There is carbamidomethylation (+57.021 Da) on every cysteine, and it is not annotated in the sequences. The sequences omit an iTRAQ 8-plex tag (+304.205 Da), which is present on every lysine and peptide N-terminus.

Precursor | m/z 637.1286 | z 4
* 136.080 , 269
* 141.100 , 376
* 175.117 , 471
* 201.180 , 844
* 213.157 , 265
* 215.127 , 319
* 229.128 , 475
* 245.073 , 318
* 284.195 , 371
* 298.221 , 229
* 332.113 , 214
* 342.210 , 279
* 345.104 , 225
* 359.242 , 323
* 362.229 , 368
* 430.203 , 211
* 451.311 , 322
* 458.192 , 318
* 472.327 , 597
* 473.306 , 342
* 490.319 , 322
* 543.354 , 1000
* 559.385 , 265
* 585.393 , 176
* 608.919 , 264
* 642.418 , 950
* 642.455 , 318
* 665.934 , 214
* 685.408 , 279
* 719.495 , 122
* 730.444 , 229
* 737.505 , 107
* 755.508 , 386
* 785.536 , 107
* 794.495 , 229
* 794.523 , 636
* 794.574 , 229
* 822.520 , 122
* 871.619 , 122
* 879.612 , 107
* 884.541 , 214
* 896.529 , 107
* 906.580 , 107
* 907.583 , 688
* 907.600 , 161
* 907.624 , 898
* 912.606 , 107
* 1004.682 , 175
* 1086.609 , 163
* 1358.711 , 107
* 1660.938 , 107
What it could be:
* GKLPIVNESDELVAIIAR - near certain
Chemical formula: C100[13C]14H197N29[15N]2O33; Error: -9.7 ppm; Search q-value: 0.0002; Protein match: Inosine-5'-monophosphate dehydrogenase 2 (Impdh2, E9PU28); Position in protein: 207-224; Taxon: Rattus norvegicus; Observed mass: 2544.485 Da; Order taken from the database: S9-D10, I16-A17
Peak annotations: 543.354 y5, 642.418 y6, 907.624 b3, 794.523 b2, 472.327 y4, 229.128 y2-NH3, 175.117 y1, 755.508 y7, 284.195 int. LVA, 362.229 b1, 359.242 y3, 245.073 int. DE, 342.210 y3-NH3, 559.385 b5(2+), 213.157 int. IV, 608.919 b6(2+), 730.444 b8(2+), 665.934 b7(2+), 884.541 y8, 1004.682 b4, 1086.609 y10, 879.612 a3

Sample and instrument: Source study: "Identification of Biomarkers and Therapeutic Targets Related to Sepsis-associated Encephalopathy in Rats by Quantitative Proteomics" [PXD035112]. Derived from Rattus norvegicus. Experimental condition: strain: Sprague-Dawley; material: whole brain tissue; time: 24 h after surgery; mixed groups: cecal ligation and puncture sepsis and sham surgery. The proteins had been digested by trypsin. Recorded on TripleTOF 5600.